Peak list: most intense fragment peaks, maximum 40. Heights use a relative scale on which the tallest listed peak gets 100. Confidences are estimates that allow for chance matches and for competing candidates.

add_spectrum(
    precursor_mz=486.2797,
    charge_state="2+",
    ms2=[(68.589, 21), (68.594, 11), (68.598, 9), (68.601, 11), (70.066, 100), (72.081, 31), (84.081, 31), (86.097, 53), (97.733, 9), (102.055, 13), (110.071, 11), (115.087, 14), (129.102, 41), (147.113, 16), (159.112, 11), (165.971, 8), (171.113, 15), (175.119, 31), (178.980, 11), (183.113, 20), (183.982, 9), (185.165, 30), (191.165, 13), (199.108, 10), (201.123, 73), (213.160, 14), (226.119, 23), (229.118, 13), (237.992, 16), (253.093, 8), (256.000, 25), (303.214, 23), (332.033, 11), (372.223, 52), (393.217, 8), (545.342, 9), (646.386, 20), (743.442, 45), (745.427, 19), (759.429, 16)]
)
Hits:
1. EVPTIEKR, secure
Modified residues: none; Chemical formula: C42H74N12O14; Mass error: +0.1 ppm; Intensity explained: 57%; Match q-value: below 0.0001; Neutral mass: 970.545 Da; Residues whose order the peaks leave open: E1-V2, I5-E6
Assignments:
70.07: P immonium
201.12: a2
86.10: L/I immonium
372.22: y6²⁺
743.44: y6
84.08: K-NH3 immonium
72.08: V immonium
175.12: y1
303.21: y2
646.39: y5
171.11: internal PT-CO
229.12: b2
102.06: a1
199.11: internal PT
545.34: y4

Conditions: The specimen is from Arabidopsis thaliana. enzyme=trypsin.